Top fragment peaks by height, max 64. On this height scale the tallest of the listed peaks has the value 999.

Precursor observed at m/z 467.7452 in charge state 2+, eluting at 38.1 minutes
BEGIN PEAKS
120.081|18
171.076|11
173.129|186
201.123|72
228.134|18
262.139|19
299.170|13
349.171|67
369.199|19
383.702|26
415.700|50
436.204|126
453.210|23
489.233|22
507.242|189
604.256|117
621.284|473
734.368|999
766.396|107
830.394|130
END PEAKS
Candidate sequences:
  SLLNASSDK - confident, 99%
Mods: none; Mass error: -0.9 ppm; Explained intensity: 86%; Bond coverage: 6 of 8; From protein: Myosin-11 (MYH11, P35749); Organism: Homo sapiens; Measured neutral mass: 933.476 Da; Termini: one end was not made by the enzyme; Order taken from the database: S1-L2, D8-K9
Annotation: 262.139 -> y_2+ +DK; 349.171 -> y_3+ +S; 436.204 -> y_4+ +S; 507.242 -> y_5+ +A; 621.284 -> y_6+ +N; 734.368 -> y_7+ +L; 201.123 -> b_2+ +SL; 489.233 -> y_5-H2O+; 604.256 -> y_6-NH3+; 173.129 -> a_2+; 228.134 -> internal LN; 299.170 -> internal LNA

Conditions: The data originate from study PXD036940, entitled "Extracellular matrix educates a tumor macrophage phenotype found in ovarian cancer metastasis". The biological material was derived from Homo sapiens. Sample conditions: clinical group: ovarian cancer metastasis; extract: ECM enrichment, urea solubilization, trypsin digest. Cleaved with trypsin. MS used: Q Exactive.